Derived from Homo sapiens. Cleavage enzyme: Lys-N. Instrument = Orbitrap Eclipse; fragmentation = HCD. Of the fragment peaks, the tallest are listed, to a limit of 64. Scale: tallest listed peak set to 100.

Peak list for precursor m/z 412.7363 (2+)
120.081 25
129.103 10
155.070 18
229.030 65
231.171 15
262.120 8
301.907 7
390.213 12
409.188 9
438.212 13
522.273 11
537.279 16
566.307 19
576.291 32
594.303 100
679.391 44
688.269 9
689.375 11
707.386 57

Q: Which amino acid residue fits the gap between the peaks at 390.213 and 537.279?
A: The separation is 147.066, consistent with phenylalanine (F) at residue mass 147.068.

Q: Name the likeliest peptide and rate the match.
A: KGFGFGLV (prob. 0.99)

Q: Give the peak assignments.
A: 231.171 [y2], 390.213 [b4], 537.279 [b5], 594.303 [b6], 707.386 [b7], 576.291 [b6-H2O], 689.375 [b7-H2O], 566.307 [a6], 679.391 [a7], 262.120 [internal GFG], 409.188 [internal GFGF], 120.081 [imm(F)]

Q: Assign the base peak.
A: m/z 594.303 is due to b6, that is, the first 6 residues (KGFGFG), charge 1+.

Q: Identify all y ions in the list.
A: y2.